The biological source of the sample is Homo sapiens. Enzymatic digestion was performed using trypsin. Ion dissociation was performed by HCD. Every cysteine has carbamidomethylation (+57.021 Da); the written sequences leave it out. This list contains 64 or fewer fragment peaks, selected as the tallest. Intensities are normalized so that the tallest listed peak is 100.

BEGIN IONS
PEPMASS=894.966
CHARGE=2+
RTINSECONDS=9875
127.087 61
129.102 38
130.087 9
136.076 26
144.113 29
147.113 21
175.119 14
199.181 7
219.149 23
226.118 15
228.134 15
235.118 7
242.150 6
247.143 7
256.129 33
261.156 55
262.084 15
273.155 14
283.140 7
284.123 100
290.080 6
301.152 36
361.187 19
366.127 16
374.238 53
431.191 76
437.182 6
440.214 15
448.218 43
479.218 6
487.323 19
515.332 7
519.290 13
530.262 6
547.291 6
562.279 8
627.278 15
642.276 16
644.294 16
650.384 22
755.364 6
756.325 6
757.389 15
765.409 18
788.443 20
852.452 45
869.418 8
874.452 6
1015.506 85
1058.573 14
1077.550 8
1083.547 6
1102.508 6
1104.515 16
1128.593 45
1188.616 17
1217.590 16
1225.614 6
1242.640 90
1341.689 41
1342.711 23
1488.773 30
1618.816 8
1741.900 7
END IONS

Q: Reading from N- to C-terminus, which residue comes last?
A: The residue is lysine (K).

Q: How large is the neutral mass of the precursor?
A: Using (m/z − 1.00728) × 2, the mass is 1787.917 Da.

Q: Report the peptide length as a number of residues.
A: The peptide has 14 residues.

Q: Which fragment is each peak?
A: 284.123 b2-17, 1242.640 y10, 1015.506 y8, 431.191 b3-17, 261.156 y2, 374.238 y3, 1128.593 y9, 852.452 y7, 448.218 b3, 1341.689 y11, 129.102 y1-18, 301.152 b2, 1488.773 y12, 144.113 a1, 136.076 Y immonium, 219.149 int. FV-28, 650.384 y5, 147.113 y1, 487.323 y4, 361.187 int. FVN, 765.409 y6, 644.294 b5-17, 366.127 int. YSD, 757.389 b6-17, 228.134 int. NL, 273.155 a2, 519.290 a4, 130.087 y1-17, 247.143 int. FV, 283.140 b2-18, 547.291 b4, 1225.614 y10-17, 530.262 b4-17

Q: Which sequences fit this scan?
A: (+43.01)-KEFVNLYSDYILNK
Match confidence: 99%
Also possible: none

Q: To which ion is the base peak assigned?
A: Peak m/z 284.123 -> b2-17: the first 2 residues (KE), charge 1+ after loss of ammonia.

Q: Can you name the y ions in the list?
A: y1, y2, y3, y4, y5, y6, y7, y8, y9, y10, y11 and y12.